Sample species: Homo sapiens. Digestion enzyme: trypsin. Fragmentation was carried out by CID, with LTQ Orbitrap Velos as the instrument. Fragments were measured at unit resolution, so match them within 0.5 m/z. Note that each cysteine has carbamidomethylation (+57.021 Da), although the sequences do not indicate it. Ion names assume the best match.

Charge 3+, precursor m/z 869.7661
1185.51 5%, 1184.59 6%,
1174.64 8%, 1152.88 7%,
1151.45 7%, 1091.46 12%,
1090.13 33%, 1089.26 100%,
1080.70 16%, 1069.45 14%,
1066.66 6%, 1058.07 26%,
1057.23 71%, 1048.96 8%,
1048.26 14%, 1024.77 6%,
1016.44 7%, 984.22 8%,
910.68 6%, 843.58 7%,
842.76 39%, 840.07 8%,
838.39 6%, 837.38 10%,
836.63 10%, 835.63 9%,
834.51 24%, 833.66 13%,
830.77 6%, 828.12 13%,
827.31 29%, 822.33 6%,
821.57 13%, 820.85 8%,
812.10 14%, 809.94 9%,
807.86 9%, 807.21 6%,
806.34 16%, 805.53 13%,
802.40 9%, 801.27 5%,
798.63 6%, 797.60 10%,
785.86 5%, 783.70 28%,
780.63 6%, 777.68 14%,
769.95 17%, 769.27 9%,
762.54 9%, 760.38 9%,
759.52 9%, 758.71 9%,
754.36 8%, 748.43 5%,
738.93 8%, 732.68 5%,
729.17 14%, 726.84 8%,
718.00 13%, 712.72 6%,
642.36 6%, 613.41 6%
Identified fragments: 780.63: y7 | 1091.46: y9 | 729.17: y12^2 | 797.60: y13^2 | 910.68: y15^2 | 984.22: y16^2 | 1089.26: y18^2 | 769.27: y19^3 | 834.51: b14^2 | 1174.64: b20^2
Best hit: TSNKPLM[+15.9949]IIHHLDECPHSQALK plus a sodium ion in place of a proton (+21.982 Da), site not determined
Estimated probability: 40%
Measured neutral mass: 2606.276 Da